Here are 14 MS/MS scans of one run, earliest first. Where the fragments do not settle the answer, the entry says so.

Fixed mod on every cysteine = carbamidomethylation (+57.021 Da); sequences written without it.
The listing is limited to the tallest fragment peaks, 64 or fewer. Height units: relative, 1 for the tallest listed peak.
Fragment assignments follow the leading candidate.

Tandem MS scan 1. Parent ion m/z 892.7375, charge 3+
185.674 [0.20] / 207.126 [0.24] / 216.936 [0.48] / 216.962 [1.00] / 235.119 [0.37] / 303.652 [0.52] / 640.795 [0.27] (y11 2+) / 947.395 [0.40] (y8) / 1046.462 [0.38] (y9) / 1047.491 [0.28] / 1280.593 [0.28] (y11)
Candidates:
- STFTGADNIAM(ox)RDPHVIEDENGDR: tentative
Precursor neutral mass: 2675.191 Da

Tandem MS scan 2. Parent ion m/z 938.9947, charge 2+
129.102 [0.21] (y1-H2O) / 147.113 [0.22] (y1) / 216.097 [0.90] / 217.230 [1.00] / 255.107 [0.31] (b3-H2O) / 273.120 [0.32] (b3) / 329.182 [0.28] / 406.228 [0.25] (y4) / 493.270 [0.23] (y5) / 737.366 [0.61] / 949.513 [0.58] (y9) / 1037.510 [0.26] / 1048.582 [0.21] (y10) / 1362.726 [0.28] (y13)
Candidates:
- ANSLEADKVTLELSSTAK: fairly confident
Modifications: none
Chemical formula: C79H137N21O31
Bonds covered: 7 of 17
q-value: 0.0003
Precursor neutral mass: 1875.975 Da
Residues the ladder does not order: A1-S3, L4-E5, A6-K8, T10-L13, S15-A17

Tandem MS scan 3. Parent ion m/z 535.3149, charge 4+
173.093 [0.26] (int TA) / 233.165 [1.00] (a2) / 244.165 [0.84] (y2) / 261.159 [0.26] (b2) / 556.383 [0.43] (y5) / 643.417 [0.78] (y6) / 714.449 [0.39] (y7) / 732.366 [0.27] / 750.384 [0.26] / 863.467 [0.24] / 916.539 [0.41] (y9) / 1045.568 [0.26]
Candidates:
- FLAVNHQVTLVTTASAIKPK: fairly confident
Modifications: none
Chemical formula: C98H164N26O27
Bonds covered: 6 of 19
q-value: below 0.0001
Precursor neutral mass: 2137.230 Da
Residues the ladder does not order: F1-L2, A3-V11, A16-K18, P19-K20

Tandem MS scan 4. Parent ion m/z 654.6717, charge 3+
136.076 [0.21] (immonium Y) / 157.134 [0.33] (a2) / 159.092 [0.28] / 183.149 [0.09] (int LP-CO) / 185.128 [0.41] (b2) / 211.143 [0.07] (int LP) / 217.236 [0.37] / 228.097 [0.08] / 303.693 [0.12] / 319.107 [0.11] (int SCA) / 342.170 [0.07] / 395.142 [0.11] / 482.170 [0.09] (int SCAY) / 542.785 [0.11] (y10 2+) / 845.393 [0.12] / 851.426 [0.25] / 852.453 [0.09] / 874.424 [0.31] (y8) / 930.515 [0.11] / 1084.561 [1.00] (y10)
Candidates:
- IAVSCAYLPLSESSHISK: tentative
Precursor neutral mass: 1960.993 Da

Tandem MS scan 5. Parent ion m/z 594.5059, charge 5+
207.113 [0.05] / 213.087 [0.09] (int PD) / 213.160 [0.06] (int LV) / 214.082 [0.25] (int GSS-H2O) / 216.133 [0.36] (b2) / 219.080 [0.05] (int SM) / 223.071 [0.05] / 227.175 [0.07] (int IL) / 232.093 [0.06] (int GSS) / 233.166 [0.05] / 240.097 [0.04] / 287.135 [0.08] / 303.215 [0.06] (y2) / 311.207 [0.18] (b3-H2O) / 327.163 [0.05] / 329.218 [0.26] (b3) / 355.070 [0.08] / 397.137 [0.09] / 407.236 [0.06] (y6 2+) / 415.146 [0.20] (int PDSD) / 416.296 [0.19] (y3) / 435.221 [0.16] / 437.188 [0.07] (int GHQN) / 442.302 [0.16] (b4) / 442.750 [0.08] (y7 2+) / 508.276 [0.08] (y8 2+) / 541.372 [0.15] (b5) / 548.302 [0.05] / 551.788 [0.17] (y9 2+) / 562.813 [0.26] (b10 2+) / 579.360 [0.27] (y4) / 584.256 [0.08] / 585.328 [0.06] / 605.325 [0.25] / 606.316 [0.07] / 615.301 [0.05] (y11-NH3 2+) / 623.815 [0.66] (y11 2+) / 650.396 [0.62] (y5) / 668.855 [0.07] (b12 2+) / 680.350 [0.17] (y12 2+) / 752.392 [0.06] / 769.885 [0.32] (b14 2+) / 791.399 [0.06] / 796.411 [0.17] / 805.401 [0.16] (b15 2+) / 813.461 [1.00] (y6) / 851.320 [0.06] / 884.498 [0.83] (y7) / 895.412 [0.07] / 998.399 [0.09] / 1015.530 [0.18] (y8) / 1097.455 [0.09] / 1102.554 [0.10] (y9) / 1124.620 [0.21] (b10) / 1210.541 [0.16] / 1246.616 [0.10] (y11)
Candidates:
- SKILVFGHQNPDSDAIGSSMAYAYLKR: confident
Modifications: none
Chemical formula: C132H206N36O40S
Bonds covered: 17 of 26
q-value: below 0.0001
Precursor neutral mass: 2967.493 Da
Residues the ladder does not order: S1-K2, F6-N10, P11-D12, S13-D14, G17-S18, K26-R27

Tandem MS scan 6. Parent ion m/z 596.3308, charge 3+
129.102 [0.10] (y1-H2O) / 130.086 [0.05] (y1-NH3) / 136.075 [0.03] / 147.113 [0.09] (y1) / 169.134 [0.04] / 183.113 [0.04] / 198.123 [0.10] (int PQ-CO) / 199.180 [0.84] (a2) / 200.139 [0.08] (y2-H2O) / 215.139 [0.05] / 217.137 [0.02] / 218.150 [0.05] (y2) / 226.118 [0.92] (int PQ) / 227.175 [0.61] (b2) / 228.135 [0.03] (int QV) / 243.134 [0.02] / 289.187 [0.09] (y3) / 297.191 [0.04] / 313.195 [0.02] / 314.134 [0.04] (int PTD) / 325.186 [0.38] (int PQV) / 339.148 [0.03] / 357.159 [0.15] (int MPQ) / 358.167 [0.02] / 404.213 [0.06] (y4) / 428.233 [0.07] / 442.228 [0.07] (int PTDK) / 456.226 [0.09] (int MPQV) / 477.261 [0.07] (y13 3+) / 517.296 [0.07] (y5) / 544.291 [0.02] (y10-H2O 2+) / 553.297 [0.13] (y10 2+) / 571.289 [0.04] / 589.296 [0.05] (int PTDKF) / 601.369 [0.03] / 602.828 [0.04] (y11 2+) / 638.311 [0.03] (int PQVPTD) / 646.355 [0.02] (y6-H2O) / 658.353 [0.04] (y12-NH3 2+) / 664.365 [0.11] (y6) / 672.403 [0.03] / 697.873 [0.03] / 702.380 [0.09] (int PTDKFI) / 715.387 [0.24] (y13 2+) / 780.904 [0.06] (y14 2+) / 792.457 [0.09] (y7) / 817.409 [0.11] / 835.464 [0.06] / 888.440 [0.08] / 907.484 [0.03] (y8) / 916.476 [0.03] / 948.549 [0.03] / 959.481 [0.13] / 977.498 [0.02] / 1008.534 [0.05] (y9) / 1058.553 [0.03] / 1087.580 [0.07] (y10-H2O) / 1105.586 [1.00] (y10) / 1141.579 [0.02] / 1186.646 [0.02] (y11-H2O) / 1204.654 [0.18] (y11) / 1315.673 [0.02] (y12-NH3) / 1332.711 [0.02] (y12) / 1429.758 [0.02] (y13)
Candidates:
- LLMPQVPTDKFIDAAK: confident
Modifications: none
Chemical formula: C82H135N19O23S
Bonds covered: 14 of 15
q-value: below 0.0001
Precursor neutral mass: 1785.971 Da
Residues the ladder does not order: none

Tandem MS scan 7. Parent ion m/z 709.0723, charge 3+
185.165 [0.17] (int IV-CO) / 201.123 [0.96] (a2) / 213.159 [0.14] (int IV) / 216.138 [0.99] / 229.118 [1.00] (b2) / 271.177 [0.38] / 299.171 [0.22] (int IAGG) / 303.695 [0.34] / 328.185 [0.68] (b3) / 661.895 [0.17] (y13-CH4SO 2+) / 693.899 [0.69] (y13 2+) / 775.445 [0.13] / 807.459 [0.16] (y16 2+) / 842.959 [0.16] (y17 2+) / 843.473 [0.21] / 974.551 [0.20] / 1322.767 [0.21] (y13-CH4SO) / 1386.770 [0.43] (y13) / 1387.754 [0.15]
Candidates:
- DIVIAGGIPATSRPVLM(ox)GITK: fairly confident
Modifications: oxidation on M17
Chemical formula: C94H165N25O28S
Bonds covered: 5 of 20
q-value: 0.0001
Precursor neutral mass: 2124.195 Da
Residues the ladder does not order: D1-I2, G6-I8, P9-K21

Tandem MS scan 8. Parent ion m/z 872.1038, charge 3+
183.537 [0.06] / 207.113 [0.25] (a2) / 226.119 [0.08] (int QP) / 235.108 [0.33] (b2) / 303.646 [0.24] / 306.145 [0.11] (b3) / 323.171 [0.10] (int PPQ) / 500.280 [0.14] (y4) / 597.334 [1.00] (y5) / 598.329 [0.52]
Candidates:
- SFAQPQESTTLESQLEQLPPQQK: tentative
Precursor neutral mass: 2613.290 Da

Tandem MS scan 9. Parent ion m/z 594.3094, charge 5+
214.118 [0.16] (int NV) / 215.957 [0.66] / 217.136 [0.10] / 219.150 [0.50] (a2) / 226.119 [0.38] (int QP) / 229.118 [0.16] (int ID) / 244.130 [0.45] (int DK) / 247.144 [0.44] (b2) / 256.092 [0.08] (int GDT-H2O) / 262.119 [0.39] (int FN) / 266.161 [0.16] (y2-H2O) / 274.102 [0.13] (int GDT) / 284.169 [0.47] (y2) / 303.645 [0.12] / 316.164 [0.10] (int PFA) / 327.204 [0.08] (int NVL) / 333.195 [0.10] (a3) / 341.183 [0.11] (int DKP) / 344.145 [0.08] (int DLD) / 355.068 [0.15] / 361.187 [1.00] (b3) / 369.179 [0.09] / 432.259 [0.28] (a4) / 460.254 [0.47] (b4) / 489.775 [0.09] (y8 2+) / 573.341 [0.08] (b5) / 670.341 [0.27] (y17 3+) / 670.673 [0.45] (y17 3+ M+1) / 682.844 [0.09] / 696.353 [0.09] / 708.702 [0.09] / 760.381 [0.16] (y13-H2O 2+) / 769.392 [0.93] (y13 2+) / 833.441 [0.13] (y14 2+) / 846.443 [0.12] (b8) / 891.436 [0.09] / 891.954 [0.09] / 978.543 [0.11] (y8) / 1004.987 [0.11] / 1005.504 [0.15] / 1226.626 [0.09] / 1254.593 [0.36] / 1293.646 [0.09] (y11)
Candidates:
- VFNVLGDTIDLDKPFAEDAERQPIHK: fairly confident
Modifications: none
Chemical formula: C133H207N35O42
Bonds covered: 11 of 25
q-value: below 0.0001
Precursor neutral mass: 2966.511 Da
Residues the ladder does not order: V1-F2, G6-T8, D10-D12, P14-F15, A16-D18, A19-I24, H25-K26

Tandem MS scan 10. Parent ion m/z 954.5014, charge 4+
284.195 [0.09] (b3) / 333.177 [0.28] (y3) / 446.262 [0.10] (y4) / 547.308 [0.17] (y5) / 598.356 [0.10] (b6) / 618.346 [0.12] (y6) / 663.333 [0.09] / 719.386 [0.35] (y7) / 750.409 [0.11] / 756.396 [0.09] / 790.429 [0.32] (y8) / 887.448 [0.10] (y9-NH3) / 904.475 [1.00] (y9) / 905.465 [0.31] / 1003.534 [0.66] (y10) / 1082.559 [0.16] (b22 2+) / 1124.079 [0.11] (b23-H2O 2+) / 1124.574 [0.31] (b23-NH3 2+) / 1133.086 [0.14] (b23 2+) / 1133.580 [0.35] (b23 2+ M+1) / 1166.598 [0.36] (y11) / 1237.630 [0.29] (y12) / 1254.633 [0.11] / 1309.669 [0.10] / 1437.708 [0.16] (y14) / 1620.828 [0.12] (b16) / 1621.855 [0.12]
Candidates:
- VIAEGKPANNEEALALKTAAGDTLEAAYVNATATIGEK: fairly confident
Modifications: none
Chemical formula: C165H272N44O59
Bonds covered: 16 of 37
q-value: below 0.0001
Precursor neutral mass: 3813.976 Da
Residues the ladder does not order: V1-A3, E4-K6, P7-L16, K17-D22, E25-A26, G36-K38

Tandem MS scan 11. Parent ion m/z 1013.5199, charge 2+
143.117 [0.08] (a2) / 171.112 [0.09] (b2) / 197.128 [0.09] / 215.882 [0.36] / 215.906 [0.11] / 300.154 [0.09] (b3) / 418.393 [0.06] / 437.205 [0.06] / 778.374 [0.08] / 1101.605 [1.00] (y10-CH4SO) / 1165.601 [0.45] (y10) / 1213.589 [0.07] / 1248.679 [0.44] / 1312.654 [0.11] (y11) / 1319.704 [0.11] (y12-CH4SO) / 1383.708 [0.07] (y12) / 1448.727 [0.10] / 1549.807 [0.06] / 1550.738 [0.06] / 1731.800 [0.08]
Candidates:
- GIELTEAFPIISYAQAM(ox)R: fairly confident
Modifications: oxidation on M17
Chemical formula: C91H144N22O28S
Bonds covered: 5 of 17
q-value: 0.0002
Precursor neutral mass: 2025.025 Da
Residues the ladder does not order: G1-I2, L4-E6, P9-R18

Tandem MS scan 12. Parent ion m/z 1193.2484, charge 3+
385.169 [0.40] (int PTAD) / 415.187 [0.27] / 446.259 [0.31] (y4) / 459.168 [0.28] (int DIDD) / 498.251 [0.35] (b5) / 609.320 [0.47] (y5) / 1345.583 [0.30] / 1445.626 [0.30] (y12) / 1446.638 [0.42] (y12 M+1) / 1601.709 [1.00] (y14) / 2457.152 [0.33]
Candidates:
- IPTADLEENKPGIADEVALGVTYNDIDDYLEGK: tentative
Precursor neutral mass: 3576.723 Da

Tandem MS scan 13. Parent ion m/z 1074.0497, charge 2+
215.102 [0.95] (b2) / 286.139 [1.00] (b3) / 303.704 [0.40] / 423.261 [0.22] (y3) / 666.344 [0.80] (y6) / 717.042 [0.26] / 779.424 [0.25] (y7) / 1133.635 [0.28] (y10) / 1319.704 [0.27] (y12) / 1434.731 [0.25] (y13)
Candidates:
- VDAVDNVDADLLQIAGDYLK: fairly confident
Modifications: none
Chemical formula: C94H151N23O34
Bonds covered: 8 of 19
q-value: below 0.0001
Precursor neutral mass: 2146.085 Da
Residues the ladder does not order: V1-D2, V4-V7, A9-D10, L11-Q13, A15-D17, Y18-K20

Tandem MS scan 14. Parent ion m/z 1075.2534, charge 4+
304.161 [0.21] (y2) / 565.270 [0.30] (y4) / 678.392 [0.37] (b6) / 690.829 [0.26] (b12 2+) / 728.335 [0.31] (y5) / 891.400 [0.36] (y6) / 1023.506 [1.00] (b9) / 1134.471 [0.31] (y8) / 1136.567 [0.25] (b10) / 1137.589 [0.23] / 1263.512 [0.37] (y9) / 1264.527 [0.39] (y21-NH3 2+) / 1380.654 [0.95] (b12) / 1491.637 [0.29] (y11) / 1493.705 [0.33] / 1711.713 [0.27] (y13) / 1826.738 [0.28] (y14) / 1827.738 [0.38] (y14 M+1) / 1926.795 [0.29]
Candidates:
- HVLSQISEEIEDIFLGMGFQVVDGYEVEQDYYNFER: fairly confident
Modifications: none
Chemical formula: C194H281N45O64S
Bonds covered: 13 of 35
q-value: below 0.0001
Precursor neutral mass: 4296.984 Da
Residues the ladder does not order: H1-I6, S7-E9, E11-D12, I13-V22, G24-Y25, E26-V27, Q29-D30, N33-F34, E35-R36

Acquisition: The sample was sourced from Streptococcus mutans serotype C. Experimental condition: material: cytoplasmic membrane; medium: Terleckyj defined medium; genotype: sfp deletion. Proteins were proteolysed with trypsin. Acquisition instrument: Q Exactive HF.